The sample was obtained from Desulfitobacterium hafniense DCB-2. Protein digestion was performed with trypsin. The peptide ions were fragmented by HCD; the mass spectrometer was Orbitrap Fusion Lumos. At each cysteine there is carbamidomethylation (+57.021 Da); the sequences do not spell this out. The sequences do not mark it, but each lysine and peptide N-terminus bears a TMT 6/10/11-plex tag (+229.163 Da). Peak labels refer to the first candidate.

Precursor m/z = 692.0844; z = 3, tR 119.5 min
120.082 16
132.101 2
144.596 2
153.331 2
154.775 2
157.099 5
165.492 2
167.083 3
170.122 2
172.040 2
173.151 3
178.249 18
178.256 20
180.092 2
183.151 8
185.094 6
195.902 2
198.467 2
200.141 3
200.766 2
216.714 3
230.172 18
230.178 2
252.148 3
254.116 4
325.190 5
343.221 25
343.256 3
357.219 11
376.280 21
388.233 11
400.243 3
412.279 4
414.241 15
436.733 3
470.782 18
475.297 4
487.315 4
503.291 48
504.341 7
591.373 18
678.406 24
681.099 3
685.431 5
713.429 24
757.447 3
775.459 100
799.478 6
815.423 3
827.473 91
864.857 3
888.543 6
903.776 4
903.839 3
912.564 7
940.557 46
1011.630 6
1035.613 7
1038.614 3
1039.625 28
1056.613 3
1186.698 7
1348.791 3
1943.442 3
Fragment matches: 775.459: y5; 827.473: b5; 503.291: b2; 940.557: b6; 1039.625: b7; 678.406: y4; 713.429: b4; 376.280: y1; 591.373: y3; 230.172: tag ion; 120.082: imm F; 388.233: y5(2+); 504.341: y2; 1035.613: y7; 1186.698: b8; 912.564: a6; 888.543: y6; 185.094: int. PS; 799.478: a5; 1011.630: a7; 325.190: int. PIN; 685.431: a4; 157.099: int. PS-28; 475.297: a2; 487.315: y2-17; 343.256: b1; 757.447: y5-18; 167.083: int. PS-18
Potential peptides:
* LCPINLVFLPSSQK, secure
Chemical formula: C90[13C]8H162N20[15N]2O24S; Precursor mass error: +12.1 ppm; Matched intensity: 73%; Backbone bonds with an ion: 12 of 13; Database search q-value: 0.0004; Measured neutral mass: 2073.231 Da